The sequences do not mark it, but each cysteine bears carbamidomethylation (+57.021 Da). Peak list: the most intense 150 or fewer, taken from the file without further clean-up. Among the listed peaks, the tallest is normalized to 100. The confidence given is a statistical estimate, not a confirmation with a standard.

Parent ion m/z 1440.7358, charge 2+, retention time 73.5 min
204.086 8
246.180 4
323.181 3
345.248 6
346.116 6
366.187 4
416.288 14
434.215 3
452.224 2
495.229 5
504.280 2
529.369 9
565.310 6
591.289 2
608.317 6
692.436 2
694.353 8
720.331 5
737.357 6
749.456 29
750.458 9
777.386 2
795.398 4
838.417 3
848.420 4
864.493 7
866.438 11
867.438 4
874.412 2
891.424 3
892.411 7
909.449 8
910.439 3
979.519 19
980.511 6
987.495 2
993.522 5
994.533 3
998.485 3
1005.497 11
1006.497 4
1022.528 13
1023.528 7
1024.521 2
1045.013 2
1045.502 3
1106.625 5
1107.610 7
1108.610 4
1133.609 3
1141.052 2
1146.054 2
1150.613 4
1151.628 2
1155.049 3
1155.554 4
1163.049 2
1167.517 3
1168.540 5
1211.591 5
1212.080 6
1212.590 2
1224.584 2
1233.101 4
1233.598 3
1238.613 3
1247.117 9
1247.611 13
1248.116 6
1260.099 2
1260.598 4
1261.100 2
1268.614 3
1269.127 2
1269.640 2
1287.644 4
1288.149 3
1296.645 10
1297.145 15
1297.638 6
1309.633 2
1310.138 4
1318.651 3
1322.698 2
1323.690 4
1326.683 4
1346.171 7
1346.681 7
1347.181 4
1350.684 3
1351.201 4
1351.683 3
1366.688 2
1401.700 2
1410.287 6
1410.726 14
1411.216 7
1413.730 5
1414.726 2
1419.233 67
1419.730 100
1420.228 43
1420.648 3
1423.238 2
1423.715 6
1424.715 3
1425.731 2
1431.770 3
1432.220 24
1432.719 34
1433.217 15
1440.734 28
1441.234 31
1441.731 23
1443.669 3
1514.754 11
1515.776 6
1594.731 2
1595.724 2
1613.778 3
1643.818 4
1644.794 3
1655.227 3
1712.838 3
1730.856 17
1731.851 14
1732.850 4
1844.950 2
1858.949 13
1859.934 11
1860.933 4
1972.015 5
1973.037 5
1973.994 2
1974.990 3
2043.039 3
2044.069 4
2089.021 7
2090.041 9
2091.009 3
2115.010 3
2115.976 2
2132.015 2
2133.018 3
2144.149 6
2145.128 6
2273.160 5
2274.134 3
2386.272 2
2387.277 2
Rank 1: [+43.0058]-HGKEIETAIKSETSGYLEDGYLAVVK, 0.45; alternatively HGK[+43.0058]EIETAIKSETSGYLEDGYLAVVK, 0.40
The doubt is over which residue is modified.
Source protein: Annexin (DPMN_098065, A0A9D4R6A9)
Position in protein: 226-251
Organism: Dreissena polymorpha
Measured neutral mass: 2879.457 Da
Interpreted peaks (best match): 246.180 -> y2 +VK, 345.248 -> y3 +V, 416.288 -> y4 +A, 529.369 -> y5 +L, 692.436 -> y6 +Y, 749.456 -> y7 +G, 864.493 -> y8 +D, 993.522 -> y9 +E, 1106.625 -> y10 +L, 1326.683 -> y12 +GY, 1413.730 -> y13 +S, 1514.754 -> y14 +T, 1643.818 -> y15 +E, 1730.856 -> y16 +S, 1858.949 -> y17 +K, 1972.015 -> y18 +I, 2043.039 -> y19 +A, 2144.149 -> y20 +T, 2273.160 -> y21 +E, 2386.272 -> y22 +I, 1350.684 -> y25++ +GKE, 366.187 -> b3 +[+43.0058]-HGK, 495.229 -> b4 +E, 608.317 -> b5 +I, 737.357 -> b6 +E, 838.417 -> b7 +T, 909.449 -> b8 +A, 1022.528 -> b9 +I, 1150.613 -> b10 +K, 1366.688 -> b12 +SE, 2132.015 -> b19, 1233.101 -> b22++ +GYL, 1268.614 -> b23++ +A, 1712.838 -> y16-H2O, 591.289 -> b5-NH3, 720.331 -> b6-NH3, 891.424 -> b8-H2O, 892.411 -> b8-NH3, 1005.497 -> b9-NH3, 1133.609 -> b10-NH3, 2115.010 -> b19-NH3, 1224.584 -> b22-NH3++, 1260.099 -> b23-NH3++, 1309.633 -> b24-NH3++, 994.533 -> a9, 1432.220 -> precursor-NH3++, 1440.734 -> precursor++, 750.458 -> y7 M+1, 1006.497 -> b9-NH3 M+1, 1023.528 -> b9 M+1, 1233.598 -> b22++ M+1, 1260.598 -> b23-NH3++ M+1, 1261.100 -> b23-NH3++ M+2, 1310.138 -> b24-NH3++ M+1, 1414.726 -> y13 M+1, 1432.719 -> precursor-NH3++ M+1, 1433.217 -> precursor-NH3++ M+2, 1441.234 -> precursor++ M+1, 1441.731 -> precursor++ M+2, 1731.851 -> y16 M+1, 1732.850 -> y16 M+2, 2133.018 -> b19 M+1, 2387.277 -> y22 M+1

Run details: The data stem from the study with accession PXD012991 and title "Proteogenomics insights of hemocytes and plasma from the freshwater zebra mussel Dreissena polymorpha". Sample from Dreissena polymorpha. The sample was digested using trypsin. Measurements were performed with Q Exactive as the instrument.